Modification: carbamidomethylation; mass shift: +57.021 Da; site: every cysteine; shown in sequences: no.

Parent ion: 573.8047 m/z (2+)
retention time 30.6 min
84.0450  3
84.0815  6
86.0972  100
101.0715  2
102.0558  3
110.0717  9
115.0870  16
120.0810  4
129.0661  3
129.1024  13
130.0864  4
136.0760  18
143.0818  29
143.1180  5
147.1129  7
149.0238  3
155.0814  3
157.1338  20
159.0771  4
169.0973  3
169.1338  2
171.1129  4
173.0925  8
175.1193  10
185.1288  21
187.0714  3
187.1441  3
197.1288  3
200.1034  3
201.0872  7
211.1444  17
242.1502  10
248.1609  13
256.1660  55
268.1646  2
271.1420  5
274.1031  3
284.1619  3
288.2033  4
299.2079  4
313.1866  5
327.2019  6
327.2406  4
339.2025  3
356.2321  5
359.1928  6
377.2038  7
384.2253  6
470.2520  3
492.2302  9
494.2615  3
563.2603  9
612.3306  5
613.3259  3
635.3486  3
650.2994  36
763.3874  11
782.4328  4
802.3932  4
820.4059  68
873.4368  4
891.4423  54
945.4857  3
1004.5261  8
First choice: AALAGLSADETK (0.99)
PTMs: none | Chemical formula: C48H83N13O19 | Error: +1.8 ppm | Share of listed intensity explained: 79% | Bond coverage: 9 of 11 | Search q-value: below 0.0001 | Source protein: Lysine--tRNA ligase (lysS, Q0RPT6) | Protein's organism: Frankia alni | Measured neutral mass: 1145.595 Da | Order not shown by the fragments: S7-A8
Ions assigned:
84.0450  3 = immonium E-H2O
84.0815  6 = immonium K-NH3
86.0972  100 = immonium L/I
101.0715  2 = AG-CO internal
102.0558  3 = immonium E
110.0717  9 = ?
115.0870  16 = a2
120.0810  4 = ?
129.0661  3 = AG internal
129.1024  13 = y1-H2O
130.0864  4 = y1-NH3
136.0760  18 = ?
143.0818  29 = b2
143.1180  5 = GL-CO internal
147.1129  7 = y1
149.0238  3 = ?
155.0814  3 = ?
157.1338  20 = AL-CO internal
159.0771  4 = SA internal
169.0973  3 = ?
169.1338  2 = ?
171.1129  4 = GL internal
173.0925  8 = ?
175.1193  10 = ?
185.1288  21 = AL internal
187.0714  3 = AD internal
187.1441  3 = ?
197.1288  3 = ?
200.1034  3 = ?
201.0872  7 = ?
211.1444  17 = ?
242.1502  10 = LAG internal
248.1609  13 = y2
256.1660  55 = b3
268.1646  2 = ?
271.1420  5 = ?
274.1031  3 = SAD internal
284.1619  3 = ?
288.2033  4 = ?
299.2079  4 = a4
313.1866  5 = ALAG internal
327.2019  6 = b4
327.2406  4 = ?
339.2025  3 = ?
356.2321  5 = a5
359.1928  6 = y3-H2O
377.2038  7 = y3
384.2253  6 = b5
470.2520  3 = ?
492.2302  9 = y4
494.2615  3 = ?
563.2603  9 = ?
612.3306  5 = ?
613.3259  3 = ?
635.3486  3 = ?
650.2994  36 = y6
763.3874  11 = y7
782.4328  4 = ?
802.3932  4 = y8-H2O
820.4059  68 = y8
873.4368  4 = y9-H2O
891.4423  54 = y9
945.4857  3 = ?
1004.5261  8 = y10

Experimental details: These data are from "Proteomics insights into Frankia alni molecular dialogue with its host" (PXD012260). Species of origin: Frankia alni ACN14a. Recorded for this sample: strain: ACN14a. Cleaved with trypsin. The experiment used Q Exactive as its mass spectrometer.